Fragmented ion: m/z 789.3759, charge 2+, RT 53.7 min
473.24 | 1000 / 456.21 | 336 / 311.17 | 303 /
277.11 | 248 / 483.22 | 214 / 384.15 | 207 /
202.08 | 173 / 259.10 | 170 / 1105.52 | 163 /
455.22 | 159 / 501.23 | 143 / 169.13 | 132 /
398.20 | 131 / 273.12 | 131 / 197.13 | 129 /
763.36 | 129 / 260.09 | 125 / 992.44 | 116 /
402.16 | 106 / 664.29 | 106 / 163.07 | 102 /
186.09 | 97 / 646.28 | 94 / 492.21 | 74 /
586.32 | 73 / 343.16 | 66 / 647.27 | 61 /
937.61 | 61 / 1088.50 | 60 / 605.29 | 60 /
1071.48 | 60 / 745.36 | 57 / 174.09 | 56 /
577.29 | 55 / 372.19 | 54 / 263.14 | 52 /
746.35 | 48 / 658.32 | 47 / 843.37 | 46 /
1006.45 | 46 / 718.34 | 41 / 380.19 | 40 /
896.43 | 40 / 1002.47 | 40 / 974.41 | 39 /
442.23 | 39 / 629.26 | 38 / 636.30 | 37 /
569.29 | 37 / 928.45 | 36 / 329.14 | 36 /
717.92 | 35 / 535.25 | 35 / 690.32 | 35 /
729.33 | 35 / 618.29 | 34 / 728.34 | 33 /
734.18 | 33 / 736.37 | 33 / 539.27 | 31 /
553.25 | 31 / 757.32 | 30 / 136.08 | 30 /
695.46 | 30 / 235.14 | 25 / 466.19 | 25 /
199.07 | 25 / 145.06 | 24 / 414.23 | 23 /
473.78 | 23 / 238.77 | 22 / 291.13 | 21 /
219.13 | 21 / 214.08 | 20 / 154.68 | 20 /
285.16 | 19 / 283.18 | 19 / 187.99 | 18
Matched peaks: immonium Y (136.08); y2-18 (145.06); y2 (163.07); PV-28 internal (169.13); NS-28 internal (174.09); GQ internal (186.09); PV internal (197.13); b2-18 (199.07); NS internal (202.08); VY-28 internal (235.14); y3-18 (259.10); y3-17 (260.09); VY internal (263.14); SGQ internal (273.12); y3 (277.11); GQV internal (285.16); PVN internal (311.17); VND internal (329.14); NDL internal (343.16); SGQV internal (372.19); b4-18 (384.15); PVNS internal (398.20); b4 (402.16); VNDL internal (442.23); y5-18 (455.22); y5-17 (456.21); y5 (473.24); b5-18 (483.22); YVND internal (492.21); b5 (501.23); y6-17 (569.29); y6 (586.32); b6-18 (646.28); b6-17 (647.27); b6 (664.29); b7-18 (745.36); b7 (763.36); b9 (992.44); b10-17 (1088.50); b10 (1105.52)
Sequence: ESGQVYVNDLPVNSG
Est. probability: 99%
PTMs: none
Elemental formula: C67H104N18O26
Error: +0.2 ppm
Intensity explained: 80%
Cleavages seen: 8 of 14
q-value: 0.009
From protein: Glycoprotein integral membrane protein 1 (GINM1, Q9NU53)
Species: Homo sapiens
Observed mass: 1576.737 Da

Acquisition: In terms of species, the sample is from Homo sapiens. The sample: strain: C1R.B*07:02; material: B-lymphoblastoid cells; genotype: transfected with HLA-B*07:02; treatment: uninfected; extract: HLA class I peptides immunopurified with W6/32 antibody; fraction: pool 4. The spectra come from peptides that were not subjected to protease digestion. The instrument was Q Exactive.